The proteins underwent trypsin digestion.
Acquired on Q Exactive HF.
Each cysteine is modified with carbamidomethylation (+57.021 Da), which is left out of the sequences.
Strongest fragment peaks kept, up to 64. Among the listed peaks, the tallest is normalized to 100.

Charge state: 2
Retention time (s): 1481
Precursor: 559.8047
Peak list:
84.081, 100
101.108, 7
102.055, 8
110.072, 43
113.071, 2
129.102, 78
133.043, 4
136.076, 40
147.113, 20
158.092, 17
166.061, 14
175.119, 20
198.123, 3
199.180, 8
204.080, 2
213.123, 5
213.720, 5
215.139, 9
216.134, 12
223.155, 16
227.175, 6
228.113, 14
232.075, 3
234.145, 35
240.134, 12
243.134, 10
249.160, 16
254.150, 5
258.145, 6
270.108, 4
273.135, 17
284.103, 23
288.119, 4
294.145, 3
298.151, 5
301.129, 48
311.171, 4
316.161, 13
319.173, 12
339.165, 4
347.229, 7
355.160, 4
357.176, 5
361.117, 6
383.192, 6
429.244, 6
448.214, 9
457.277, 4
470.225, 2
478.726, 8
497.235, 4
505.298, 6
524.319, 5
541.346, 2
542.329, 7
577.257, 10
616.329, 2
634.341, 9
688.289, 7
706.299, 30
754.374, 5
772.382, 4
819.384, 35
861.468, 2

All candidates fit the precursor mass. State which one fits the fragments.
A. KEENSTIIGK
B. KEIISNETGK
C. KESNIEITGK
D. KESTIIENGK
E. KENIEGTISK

E fits best.

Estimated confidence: confident, 99%
Peak identities:
imm(K-NH3): 84.081
a1: 101.108
imm(E): 102.055
y1-H2O: 129.102
y1: 147.113
y2-H2O: 216.134
y2: 234.145
b2-H2O: 240.134
b2: 258.145
y3: 347.229
b3-NH3: 355.160
y5: 505.298
y6-H2O: 616.329
y6: 634.341
b7-H2O: 754.374
b7: 772.382
y8: 861.468